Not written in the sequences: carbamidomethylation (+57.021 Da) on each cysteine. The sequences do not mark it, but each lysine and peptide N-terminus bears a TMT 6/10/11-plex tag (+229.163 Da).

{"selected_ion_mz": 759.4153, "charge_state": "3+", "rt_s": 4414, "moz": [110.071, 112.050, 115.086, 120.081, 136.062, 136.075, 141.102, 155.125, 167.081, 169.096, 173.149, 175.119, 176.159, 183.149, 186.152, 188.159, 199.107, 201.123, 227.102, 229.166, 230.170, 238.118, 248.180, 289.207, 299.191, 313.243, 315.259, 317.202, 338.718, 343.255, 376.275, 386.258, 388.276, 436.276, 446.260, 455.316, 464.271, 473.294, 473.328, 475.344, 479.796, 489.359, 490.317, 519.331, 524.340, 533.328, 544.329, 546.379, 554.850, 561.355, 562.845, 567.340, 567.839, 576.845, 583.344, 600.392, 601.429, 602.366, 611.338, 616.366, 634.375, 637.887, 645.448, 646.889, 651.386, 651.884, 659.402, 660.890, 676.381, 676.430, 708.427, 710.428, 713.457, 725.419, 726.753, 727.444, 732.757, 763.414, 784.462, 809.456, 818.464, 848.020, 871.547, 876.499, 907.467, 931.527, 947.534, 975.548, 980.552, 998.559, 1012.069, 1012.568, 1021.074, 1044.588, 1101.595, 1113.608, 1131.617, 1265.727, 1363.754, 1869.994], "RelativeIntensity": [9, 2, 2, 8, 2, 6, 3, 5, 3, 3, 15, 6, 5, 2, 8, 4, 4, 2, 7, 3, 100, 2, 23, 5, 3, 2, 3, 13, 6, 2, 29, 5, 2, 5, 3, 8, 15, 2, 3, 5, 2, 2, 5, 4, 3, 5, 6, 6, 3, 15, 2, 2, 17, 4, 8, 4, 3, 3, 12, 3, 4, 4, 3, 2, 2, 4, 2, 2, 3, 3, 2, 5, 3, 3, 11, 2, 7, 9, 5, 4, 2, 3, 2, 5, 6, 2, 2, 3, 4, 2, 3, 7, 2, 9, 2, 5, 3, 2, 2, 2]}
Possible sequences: {"SFFPKS[Phospho]PALSDANK": "confident, 99%"}
Modified residues: phosphorylation on S6; Chemical formula: C93[13C]12H166N20[15N]3O30P; Source protein: DNA mismatch repair protein Msh6 (MSH6, P52701); Taxon: Homo sapiens; Stretches of unproven order: P4-K5
Peak assignments:
120.081	imm(F)
230.170	intact tag
289.207	a1+
317.202	b1+
376.275	y1+
436.276	a2+
446.260	b2-H2O+
464.271	b2+
473.294	y2-NH3+
490.317	y2+
533.328	b5++
544.329	y3-NH3+
561.355	y3+
567.839	b6-H3PO4++
583.344	a3+
611.338	b3+
616.366	b7-H3PO4++
651.884	b8-H3PO4++
676.381	y4+
708.427	b9-H3PO4++
726.753	parent-H3PO4+++
763.414	y5+
784.462	y11-H3PO4++
809.456	b11-H3PO4++
876.499	y6+
931.527	y13-H3PO4++
947.534	y7+
1044.588	y8+
1113.608	y9-H3PO4+

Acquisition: Derived from Homo sapiens. The sample was digested using trypsin. The mass spectrometer used for acquisition was Q Exactive.